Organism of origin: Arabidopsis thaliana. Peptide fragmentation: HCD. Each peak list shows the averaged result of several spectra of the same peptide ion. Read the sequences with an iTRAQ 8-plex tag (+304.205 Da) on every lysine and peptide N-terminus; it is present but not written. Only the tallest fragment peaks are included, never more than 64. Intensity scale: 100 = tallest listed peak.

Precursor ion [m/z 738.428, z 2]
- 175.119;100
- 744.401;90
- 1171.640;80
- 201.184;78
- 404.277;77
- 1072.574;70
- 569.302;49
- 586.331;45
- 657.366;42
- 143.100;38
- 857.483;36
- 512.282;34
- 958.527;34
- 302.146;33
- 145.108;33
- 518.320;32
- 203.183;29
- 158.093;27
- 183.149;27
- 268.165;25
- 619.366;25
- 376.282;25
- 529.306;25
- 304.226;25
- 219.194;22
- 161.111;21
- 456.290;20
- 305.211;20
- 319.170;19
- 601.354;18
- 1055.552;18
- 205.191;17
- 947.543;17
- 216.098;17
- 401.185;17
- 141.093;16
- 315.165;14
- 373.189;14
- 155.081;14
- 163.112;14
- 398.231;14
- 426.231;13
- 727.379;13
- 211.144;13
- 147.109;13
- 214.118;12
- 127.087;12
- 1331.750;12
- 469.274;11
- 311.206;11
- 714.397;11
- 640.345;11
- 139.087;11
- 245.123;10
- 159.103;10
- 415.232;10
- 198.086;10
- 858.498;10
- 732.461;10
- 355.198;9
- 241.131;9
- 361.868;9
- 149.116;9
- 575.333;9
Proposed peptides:
1. VNTISAGPLGSR, high, 99%
Mods: only the fixed ones
Elemental formula: C56[13C]7H110N19[15N]O20
Intensity explained: 64%
Peaks accounted for: 127.087 -> internal-GP-CO; 155.081 -> internal-GP; 158.093 -> y1-NH3; 175.119 -> y1; 183.149 -> internal-PL-CO; 198.086 -> internal-NT-H2O; 211.144 -> internal-PL; 216.098 -> internal-NT; 245.123 -> y2-NH3; 268.165 -> internal-GPL; 302.146 -> y3-NH3; 305.211 -> whole tag; 319.170 -> y3; 355.198 -> internal-PLGS; 376.282 -> a1; 404.277 -> b1; 415.232 -> y4-NH3; 512.282 -> y5-NH3; 518.320 -> b2; 529.306 -> y5; 569.302 -> y6-NH3; 586.331 -> y6; 601.354 -> b3-H2O; 619.366 -> b3; 640.345 -> y7-NH3; 657.366 -> y7; 727.379 -> y8-NH3; 732.461 -> b4; 744.401 -> y8; 857.483 -> y9; 858.498 -> y9 M+1; 947.543 -> b7; 958.527 -> y10; 1055.552 -> y11-NH3; 1072.574 -> y11